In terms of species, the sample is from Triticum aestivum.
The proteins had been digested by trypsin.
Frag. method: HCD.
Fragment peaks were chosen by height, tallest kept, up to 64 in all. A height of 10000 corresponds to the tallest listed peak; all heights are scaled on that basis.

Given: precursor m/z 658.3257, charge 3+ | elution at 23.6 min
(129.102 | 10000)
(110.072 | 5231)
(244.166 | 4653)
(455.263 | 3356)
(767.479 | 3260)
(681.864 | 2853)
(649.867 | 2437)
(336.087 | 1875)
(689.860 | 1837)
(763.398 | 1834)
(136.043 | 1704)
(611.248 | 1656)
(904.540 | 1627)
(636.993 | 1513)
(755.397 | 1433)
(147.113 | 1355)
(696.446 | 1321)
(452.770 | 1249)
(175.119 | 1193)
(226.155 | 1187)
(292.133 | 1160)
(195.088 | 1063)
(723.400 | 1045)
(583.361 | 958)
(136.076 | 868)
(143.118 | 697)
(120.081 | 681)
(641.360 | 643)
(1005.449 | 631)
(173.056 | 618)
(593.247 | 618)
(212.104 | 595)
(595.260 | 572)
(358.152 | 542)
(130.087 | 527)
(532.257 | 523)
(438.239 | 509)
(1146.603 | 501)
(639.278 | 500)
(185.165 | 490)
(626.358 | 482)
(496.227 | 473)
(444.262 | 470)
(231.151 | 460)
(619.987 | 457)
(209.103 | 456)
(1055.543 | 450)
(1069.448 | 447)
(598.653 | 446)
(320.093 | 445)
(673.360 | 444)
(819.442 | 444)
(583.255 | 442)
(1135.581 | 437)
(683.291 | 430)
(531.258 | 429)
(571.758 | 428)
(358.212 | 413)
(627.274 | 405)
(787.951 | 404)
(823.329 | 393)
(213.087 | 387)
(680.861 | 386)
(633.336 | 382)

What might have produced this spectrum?
DGM[Dioxidation]KFPDM[Oxidation]VHALKPNPK
P(correct): 85%
Other possibilities: none close

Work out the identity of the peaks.
y1 = 147.11, y2 = 244.17, y3 = 358.21, y4 = 455.26, y5 = 583.36, y6 = 696.45, y7 = 767.48, y8 = 904.54, y8(2+) = 452.77, y11(2+) = 633.34, y12(2+) = 681.86, y13(2+) = 755.40, y14(2+) = 819.44, y16(3+) = 619.99, b2 = 173.06, b3 = 336.09, b5 = 611.25, b7 = 823.33, b9 = 1069.45, b11(2+) = 639.28, y1-H2O = 129.10, y1-NH3 = 130.09, y2-H2O = 226.16, y4-NH3 = 438.24, y8-NH3(2+) = 444.26, y12-CH4SO(2+) = 649.87, y12-NH3(2+) = 673.36, y13-CH4SO(2+) = 723.40, b5-H2O = 593.25, a5 = 583.26, prec-CH4SO(3+) = 636.99, int HA = 209.10, int PN = 212.10, int PD = 213.09, int M[Dioxidation]K = 292.13, int GM[Dioxidation]KF = 496.23, Imm-H = 110.07, Imm-F = 120.08